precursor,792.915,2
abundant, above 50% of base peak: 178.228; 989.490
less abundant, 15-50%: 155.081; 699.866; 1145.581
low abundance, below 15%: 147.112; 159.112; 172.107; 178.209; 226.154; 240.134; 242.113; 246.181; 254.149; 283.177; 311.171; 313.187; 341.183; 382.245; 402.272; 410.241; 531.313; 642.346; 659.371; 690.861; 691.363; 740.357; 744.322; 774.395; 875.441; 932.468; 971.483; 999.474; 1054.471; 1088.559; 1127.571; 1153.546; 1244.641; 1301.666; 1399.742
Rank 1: VSPGVGVGGTDQEGVVK [firm]
Modifications: none; Calculated monoisotopic mass: 1583.8155 Da; Intensity explained: 62%; Cleavages seen: 14 of 16; Order not fixed by the main ion series: V1-S2, G14-V15
Assigned peaks:
- 147.112: y1+
- 155.081: PG internal
- 159.112: a2+
- 242.113: SPG internal
- 246.181: y2+
- 254.149: PGV internal
- 311.171: PGVG internal
- 313.187: a4+
- 341.183: b4+
- 402.272: y4+
- 410.241: PGVGV internal
- 531.313: y5+
- 642.346: y6-NH3+
- 659.371: y6+
- 690.861: y15-H2O++
- 691.363: y15-H2O++ isotope
- 699.866: y15++
- 774.395: y7+
- 875.441: y8+
- 932.468: y9+
- 971.483: y10-H2O+
- 989.490: y10+
- 1088.559: y11+
- 1127.571: y12-H2O+
- 1145.581: y12+
- 1244.641: y13+
- 1301.666: y14+

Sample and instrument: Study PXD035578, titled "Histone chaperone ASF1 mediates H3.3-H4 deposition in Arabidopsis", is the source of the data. The biological source of the sample is Arabidopsis thaliana. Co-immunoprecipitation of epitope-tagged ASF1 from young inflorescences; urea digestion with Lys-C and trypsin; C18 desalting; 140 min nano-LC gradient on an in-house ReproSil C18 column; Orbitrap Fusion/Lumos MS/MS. Recorded for this sample: strain: Col-0; method: IP-MS, 140 min gradient, Orbitrap. Enzymatic digestion was performed using trypsin. Fragmented using HCD.